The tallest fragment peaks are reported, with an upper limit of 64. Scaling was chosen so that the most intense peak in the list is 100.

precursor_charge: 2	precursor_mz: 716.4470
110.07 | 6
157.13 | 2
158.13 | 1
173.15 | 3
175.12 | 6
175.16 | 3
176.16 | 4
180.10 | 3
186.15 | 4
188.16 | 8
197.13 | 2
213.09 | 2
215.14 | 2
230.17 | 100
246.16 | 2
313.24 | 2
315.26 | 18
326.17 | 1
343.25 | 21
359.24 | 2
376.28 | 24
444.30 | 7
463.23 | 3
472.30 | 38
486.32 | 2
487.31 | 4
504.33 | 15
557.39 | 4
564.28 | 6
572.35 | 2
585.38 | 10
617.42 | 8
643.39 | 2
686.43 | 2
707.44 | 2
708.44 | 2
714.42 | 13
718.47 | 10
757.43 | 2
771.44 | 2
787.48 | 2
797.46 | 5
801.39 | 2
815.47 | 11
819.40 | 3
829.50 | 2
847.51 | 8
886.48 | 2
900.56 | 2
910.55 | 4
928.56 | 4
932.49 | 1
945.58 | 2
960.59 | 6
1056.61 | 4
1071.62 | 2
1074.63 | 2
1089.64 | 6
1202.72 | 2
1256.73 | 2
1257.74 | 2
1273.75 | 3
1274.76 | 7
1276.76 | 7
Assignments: y1+ 376.28, y2+ 504.33, y3+ 617.42, y4+ 718.47, y5+ 847.51, y6+ 960.59, y7+ 1089.64, b1+ 343.25, b2+ 472.30, b3+ 585.38, b4+ 714.42, b5+ 815.47, b6+ 928.56, b7+ 1056.61, y2-H2O+ 486.32, y2-NH3+ 487.31, y5-H2O+ 829.50, y7-H2O+ 1071.62, b5-H2O+ 797.46, b6-H2O+ 910.55, a1+ 315.26, a2+ 444.30, a3+ 557.39, a4+ 686.43, a5+ 787.48, a6+ 900.56, precursor-H2O++ 707.44, internal TL-H2O 197.13, internal TL 215.14, cleaved tag 230.17
Match: [TMT6plex]-IEIETLQK[TMT6plex]
Assignment confidence: 0.99
Calculated mass: 1430.8750 Da | Precursor mass error: +3.1 ppm | Bond coverage: 7 of 7 | Source protein: DnaJ homolog subfamily C member 1 (Dnajc1, Q61712) | Location: 263-270 | Measured neutral mass: 1430.879 Da

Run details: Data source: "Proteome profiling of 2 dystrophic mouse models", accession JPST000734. The specimen is from Mus musculus. Recorded for this sample: strain: C57BL/6 background; material: tibialis anterior muscle; health: mixed: healthy and Duchenne muscular dystrophy models; time: 16 weeks of age; multiplexed genotypes: wild type, mdx, mdx52 (3 mice each); fraction: IEF fraction 50. Enzyme: trypsin. Which instrument and fragmentation? Q Exactive and HCD.